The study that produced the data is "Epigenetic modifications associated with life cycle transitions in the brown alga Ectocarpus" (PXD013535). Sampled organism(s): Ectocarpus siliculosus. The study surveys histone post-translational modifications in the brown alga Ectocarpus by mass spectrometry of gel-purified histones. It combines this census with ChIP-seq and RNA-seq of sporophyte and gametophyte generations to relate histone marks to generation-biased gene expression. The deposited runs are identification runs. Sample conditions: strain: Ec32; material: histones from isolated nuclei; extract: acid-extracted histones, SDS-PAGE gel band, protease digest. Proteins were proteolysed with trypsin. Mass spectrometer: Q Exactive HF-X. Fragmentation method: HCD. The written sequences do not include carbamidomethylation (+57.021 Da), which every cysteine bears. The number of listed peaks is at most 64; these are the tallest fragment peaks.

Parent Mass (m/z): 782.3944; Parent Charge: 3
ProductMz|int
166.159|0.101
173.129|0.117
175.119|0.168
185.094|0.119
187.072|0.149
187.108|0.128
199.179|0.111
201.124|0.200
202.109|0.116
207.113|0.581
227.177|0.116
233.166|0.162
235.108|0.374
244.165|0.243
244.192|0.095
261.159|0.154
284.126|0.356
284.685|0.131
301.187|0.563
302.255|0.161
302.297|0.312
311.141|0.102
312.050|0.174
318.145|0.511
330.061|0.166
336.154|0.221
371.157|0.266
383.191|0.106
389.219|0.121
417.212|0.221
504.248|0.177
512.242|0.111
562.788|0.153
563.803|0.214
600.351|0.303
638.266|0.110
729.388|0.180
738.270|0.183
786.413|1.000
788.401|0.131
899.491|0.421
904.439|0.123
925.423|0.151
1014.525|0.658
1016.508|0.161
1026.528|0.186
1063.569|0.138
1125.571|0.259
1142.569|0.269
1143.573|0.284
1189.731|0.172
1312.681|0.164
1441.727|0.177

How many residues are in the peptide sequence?
It has 22 residues.

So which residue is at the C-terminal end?
K, that is, lysine.

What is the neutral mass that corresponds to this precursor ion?
With 1.00728 as the proton mass, (m/z − 1.00728) × 3 = 2344.161 Da.

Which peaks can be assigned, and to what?
244.165 y_2, 301.187 y_3, 600.351 y_5, 729.388 y_6, 786.413 y_7, 899.491 y_8, 1014.525 y_9, 1142.569 y_10, 1312.681 y_12, 1441.727 y_13, 235.108 b_2, 336.154 b_3, 904.439 b_9, 1125.571 y_10-NH3, 562.788 y_10-H2O^2, 318.145 b_3-H2O, 417.212 b_4-H2O, 504.248 b_5-H2O, 207.113 a_2, 173.129 int TV-CO, 187.072 int AD, 187.108 int VS, 201.124 int TV, 284.126 int PAD, 371.157 int SPAD, 383.191 int PADV, 1143.573 y_10 13C

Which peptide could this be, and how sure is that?
  SFTVSPADVEGLQDLGEWLGPK | almost certain

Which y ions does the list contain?
y2, y3, y5, y6, y7, y8, y9, y10, y12 and y13.

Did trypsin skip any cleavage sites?
Missed sites: 0.